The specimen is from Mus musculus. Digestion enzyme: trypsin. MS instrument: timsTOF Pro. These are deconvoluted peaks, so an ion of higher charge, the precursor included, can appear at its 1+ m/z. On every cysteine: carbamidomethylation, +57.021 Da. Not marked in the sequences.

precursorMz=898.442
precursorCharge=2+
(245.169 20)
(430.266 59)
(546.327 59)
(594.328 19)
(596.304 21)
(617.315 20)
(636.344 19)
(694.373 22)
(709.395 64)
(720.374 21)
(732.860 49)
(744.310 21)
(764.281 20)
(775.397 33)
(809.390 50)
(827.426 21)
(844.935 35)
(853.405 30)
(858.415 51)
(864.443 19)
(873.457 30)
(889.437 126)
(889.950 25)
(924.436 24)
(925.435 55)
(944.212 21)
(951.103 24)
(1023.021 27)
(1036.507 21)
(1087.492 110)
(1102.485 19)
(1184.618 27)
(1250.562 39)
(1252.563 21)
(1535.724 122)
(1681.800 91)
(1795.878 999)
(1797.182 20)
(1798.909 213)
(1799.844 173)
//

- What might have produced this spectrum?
  1. LFAK[+86.0368]YYDDTYPSVK, 90%

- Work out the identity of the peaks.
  {"y4": 430.266, "b4": 546.327, "int(FAK[+86.0368]Y)": 596.304, "y6": 694.373, "b5": 709.395, "y11^2": 732.860, "y7": 809.390, "parent-H2O^2": 889.437, "y8": 924.436, "y9": 1087.492, "y10": 1250.562, "y12": 1535.724, "parent": 1795.878}

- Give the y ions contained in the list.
  y4, y6, y7, y8, y9, y10, y11 and y12.